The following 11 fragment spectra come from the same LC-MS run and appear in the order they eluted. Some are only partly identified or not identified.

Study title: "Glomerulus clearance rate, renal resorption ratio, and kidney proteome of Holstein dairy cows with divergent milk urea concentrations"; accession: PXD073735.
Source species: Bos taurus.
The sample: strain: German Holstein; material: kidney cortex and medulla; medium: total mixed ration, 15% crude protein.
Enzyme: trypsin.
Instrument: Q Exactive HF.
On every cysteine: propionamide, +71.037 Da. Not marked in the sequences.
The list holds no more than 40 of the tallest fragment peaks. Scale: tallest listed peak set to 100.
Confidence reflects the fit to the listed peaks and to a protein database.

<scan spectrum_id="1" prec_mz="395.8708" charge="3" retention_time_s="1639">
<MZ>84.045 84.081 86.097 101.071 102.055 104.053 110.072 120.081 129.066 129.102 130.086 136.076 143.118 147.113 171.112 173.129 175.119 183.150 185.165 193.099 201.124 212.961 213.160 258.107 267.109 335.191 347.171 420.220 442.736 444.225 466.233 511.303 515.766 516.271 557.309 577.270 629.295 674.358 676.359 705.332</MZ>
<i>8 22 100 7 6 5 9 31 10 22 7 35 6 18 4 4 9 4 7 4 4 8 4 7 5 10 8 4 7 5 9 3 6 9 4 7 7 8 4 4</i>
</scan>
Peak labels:
* 84.081 = Imm-K-NH3
* 86.097 = Imm-L/I
* 104.053 = Imm-M
* 129.102 = y1-H2O
* 130.086 = y1-NH3
* 136.076 = Imm-Y
* 147.113 = y1
* 335.191 = y3
* 347.171 = b2
* 420.220 = y7++
* 444.225 = b3
* 466.233 = y4
* 557.309 = b4
* 629.295 = y5
Suggested sequence: KW(+31.99)PLYMSTK
ID confidence: 0.85
Order not fixed by the main ion series: K1-W2, S7-T8

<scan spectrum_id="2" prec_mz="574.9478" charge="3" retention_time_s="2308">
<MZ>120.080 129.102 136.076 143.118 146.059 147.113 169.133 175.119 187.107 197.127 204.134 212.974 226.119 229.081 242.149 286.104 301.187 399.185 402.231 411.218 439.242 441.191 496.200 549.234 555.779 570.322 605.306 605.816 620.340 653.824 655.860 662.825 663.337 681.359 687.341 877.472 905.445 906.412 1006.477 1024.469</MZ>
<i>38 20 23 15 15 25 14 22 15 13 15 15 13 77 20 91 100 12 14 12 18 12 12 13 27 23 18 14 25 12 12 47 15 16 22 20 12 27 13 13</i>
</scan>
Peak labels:
* 129.102 = y1-H2O
* 147.113 = y1
* 187.107 = y2-NH3
* 204.134 = y2
* 229.081 = b2
* 242.149 = int(AGL)
* 286.104 = b3
* 301.187 = y3
* 399.185 = b4
* 402.231 = y4
* 411.218 = y8++
* 496.200 = b5-H2O
* 555.779 = y11++
* 570.322 = y6
* 605.306 = y12++
* 653.824 = y13-H2O++
* 662.825 = y13++
Suggested sequence: (+27.99)-EAGLDVTTSHNPATPGK
ID confidence: 0.90
Order not fixed by the main ion series: E1-A2, T7-S9, H10-N11, P12-A13

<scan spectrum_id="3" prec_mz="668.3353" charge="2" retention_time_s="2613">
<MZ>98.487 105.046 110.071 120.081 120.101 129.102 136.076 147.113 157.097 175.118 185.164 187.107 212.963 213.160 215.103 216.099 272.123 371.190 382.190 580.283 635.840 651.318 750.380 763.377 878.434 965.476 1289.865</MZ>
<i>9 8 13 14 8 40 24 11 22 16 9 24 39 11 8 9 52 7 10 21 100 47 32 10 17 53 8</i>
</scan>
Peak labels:
* 129.102 = a2
* 157.097 = b2
* 175.118 = y1
* 187.107 = int(VS)
* 215.103 = int(VD)
* 216.099 = int(SQ)
* 272.123 = b3
* 371.190 = b4
* 580.283 = y4
* 651.318 = y5
* 750.380 = y6
* 878.434 = y7
* 965.476 = y8
Suggested sequence: GVDVSQVAW(+3.99)QSR
ID confidence: 0.85
Order not fixed by the main ion series: G1-V2, W9-S11

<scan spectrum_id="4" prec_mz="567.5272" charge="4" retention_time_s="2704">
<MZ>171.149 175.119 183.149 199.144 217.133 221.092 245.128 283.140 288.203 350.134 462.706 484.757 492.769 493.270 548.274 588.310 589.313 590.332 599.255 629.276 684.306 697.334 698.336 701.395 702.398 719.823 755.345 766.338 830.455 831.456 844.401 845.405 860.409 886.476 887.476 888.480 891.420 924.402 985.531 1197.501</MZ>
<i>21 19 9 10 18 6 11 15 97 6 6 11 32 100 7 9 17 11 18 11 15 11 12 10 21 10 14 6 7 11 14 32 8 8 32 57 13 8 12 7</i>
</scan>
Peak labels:
* 171.149 = a2
* 175.119 = y1
* 199.144 = b2
* 350.134 = int(YGE)
* 462.706 = y7++
* 548.274 = b5
* 599.255 = y10++
* 629.276 = y4
* 684.306 = y12++
* 719.823 = y13++
* 755.345 = y14++
* 766.338 = y5
* 860.409 = y16++
* 924.402 = y7
* 1197.501 = y10
Suggested sequence: VVYGEPIAAGLGTDGTHHW(+15.99)DR
ID confidence: 0.70
Could also be: VVYGEPIAAGLGTDGTHH(+15.99)WDR - 0.05

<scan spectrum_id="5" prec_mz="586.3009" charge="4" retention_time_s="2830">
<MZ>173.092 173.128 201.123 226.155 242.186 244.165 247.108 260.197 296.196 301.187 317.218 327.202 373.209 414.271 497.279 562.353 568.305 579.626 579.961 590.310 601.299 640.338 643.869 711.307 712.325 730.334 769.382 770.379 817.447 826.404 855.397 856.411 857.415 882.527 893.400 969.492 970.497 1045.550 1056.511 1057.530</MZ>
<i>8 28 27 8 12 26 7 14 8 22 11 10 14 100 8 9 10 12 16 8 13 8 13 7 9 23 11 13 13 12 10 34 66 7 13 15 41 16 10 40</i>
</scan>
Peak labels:
* 242.186 = b2
* 373.209 = y3
* 562.353 = b10++
* 601.299 = y5
* 643.869 = b11++
* 712.325 = y6-H2O
* 730.334 = y6
* 893.400 = y7
Suggested sequence: IKPTRPIGLFM(+31.99)YYENNPEK
ID confidence: 0.40

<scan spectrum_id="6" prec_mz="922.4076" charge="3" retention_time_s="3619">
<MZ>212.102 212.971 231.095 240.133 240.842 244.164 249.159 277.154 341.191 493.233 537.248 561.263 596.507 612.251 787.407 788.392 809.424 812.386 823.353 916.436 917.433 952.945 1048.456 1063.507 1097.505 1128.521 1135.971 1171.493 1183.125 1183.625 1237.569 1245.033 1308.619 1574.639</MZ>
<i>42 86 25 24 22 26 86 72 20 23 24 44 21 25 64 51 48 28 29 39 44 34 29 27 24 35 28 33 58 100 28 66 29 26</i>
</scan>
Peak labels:
* 249.159 = a2
* 277.154 = b2
* 561.263 = y5
* 788.392 = y8
* 917.433 = y9
* 1048.456 = y10
* 1135.971 = y21++
* 1171.493 = y22++
* 1245.033 = y23++
Suggested sequence: IYFAGTETATHW(+31.99)SGYMEGAVEAGER
ID confidence: 0.30

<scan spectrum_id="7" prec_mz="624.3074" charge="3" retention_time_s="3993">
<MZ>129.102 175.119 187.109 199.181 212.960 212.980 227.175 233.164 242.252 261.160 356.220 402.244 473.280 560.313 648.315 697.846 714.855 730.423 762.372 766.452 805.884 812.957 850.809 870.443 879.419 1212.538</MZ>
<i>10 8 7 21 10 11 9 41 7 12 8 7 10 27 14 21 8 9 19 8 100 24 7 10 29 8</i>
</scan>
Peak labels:
* 175.119 = y1
* 187.109 = int(VS)
* 233.164 = a2
* 261.160 = b2
* 402.244 = y3
* 473.280 = y4
* 560.313 = y5
* 648.315 = y12++
* 697.846 = y13++
* 730.423 = y7
* 762.372 = y14++
* 805.884 = y15++
* 879.419 = y16++
* 1212.538 = b11
Suggested sequence: IFSEVVEDAEAVSAVQR + a sodium ion in place of a proton (+21.982 Da) (site open)
ID confidence: 0.90

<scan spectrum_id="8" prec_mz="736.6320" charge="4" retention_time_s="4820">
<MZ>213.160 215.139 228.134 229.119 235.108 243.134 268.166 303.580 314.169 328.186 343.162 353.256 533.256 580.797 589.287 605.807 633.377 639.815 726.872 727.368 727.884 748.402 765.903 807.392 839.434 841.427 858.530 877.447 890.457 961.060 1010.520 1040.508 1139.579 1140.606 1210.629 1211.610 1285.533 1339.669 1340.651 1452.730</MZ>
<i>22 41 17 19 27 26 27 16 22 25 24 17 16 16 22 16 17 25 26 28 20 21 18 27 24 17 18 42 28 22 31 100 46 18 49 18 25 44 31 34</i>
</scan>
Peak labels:
* 213.160 = int(LV)
* 215.139 = b2
* 228.134 = int(NL)
* 229.119 = int(DL)
* 243.134 = int(EL)
* 314.169 = int(IEA)
* 328.186 = int(VDL)
* 605.807 = y10++
* 633.377 = y5
* 639.815 = b12++
* 726.872 = y12++
* 727.368 = y12++ M+1
* 748.402 = y6
* 807.392 = b7
* 877.447 = y7
* 890.457 = y15++
* 1040.508 = y8
* 1139.579 = y9
* 1210.629 = y10
* 1339.669 = y11
* 1452.730 = y12
Suggested sequence: LTTSM(+15.99)KELSGVDLVIEAVYEDMNLKK with an M+1 precursor
ID confidence: 0.90
Order not fixed by the main ion series: L1-T2, T3-E7, L8-V11, L13-V14, M22-K26

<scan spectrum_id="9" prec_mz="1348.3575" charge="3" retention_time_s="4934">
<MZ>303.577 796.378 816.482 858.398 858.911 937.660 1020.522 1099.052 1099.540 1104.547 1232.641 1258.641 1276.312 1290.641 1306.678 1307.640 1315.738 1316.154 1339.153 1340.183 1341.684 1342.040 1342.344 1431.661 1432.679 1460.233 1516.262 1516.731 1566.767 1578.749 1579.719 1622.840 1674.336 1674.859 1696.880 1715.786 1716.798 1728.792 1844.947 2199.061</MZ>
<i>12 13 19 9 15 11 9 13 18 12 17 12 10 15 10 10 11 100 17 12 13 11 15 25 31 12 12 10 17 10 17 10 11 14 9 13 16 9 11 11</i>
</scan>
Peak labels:
* 796.378 = b7
* 858.398 = y15++
* 1099.052 = y20++
* 1341.684 = precursor-NH3+++
* 1431.661 = y13
* 1566.767 = b14-NH3
* 1578.749 = y14
* 1622.840 = y29++
* 1696.880 = b15
* 1715.786 = y15
* 1716.798 = y15 M+1
Suggested sequence: TILDDHTLTLFQANLFPTALVHFGPEEPTGSYLEPR with an M+3 precursor
ID confidence: 0.60

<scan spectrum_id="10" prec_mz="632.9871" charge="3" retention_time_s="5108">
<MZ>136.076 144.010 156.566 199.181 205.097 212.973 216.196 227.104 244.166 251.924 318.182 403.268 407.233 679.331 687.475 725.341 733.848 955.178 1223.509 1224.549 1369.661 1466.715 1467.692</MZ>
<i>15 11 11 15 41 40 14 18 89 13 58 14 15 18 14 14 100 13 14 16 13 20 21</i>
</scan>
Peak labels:
* 136.076 = Imm-Y
* 205.097 = b2
* 244.166 = y2
* 318.182 = b3
* 407.233 = y3
* 679.331 = b6
* 725.341 = y11-NH3++
* 733.848 = y11++
* 1369.661 = y10
* 1466.715 = y11
Suggested sequence: FGLIPEEFFQFLYPK, carrying a sodium ion in place of a proton (+21.982 Da) at an undetermined site
ID confidence: 0.45
Could also be: FGLLPEEFFQFLYPK with a sodium ion in place of a proton (+21.982 Da); the site is not settled - 0.45

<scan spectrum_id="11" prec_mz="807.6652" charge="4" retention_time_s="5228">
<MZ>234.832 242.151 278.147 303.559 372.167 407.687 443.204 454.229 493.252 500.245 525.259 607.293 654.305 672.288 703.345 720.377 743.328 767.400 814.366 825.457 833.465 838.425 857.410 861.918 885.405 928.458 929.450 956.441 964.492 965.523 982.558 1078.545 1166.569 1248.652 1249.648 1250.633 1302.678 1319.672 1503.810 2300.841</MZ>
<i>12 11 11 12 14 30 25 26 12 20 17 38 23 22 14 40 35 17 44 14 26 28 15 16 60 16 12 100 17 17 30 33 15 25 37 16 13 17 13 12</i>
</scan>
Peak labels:
* 242.151 = int(LQ)
* 372.167 = b7++
* 407.687 = b8++
* 443.204 = b9++
* 454.229 = int(PLQD)
* 493.252 = y4
* 500.245 = b4
* 607.293 = y5
* 654.305 = int(PLQDAE)
* 672.288 = b6
* 703.345 = y6-NH3
* 720.377 = y6
* 743.328 = b7
* 814.366 = b8
* 833.465 = y7
* 857.410 = a9
* 861.918 = b17++
* 885.405 = b9
* 956.441 = b10
* 964.492 = y8
* 1078.545 = y9
* 1166.569 = b12
* 1248.652 = y11
* 1249.648 = y11 M+1
* 1319.672 = y12
* 1503.810 = y14
Suggested sequence: RLDDGDAAAAPLQDAELALAGINMLLNNGFR with an M+2 precursor
ID confidence: 0.99
Order not fixed by the main ion series: R1-D4, G5-D6, P11-L12, Q13-L17, A18-L19, G21-I22, N28-R31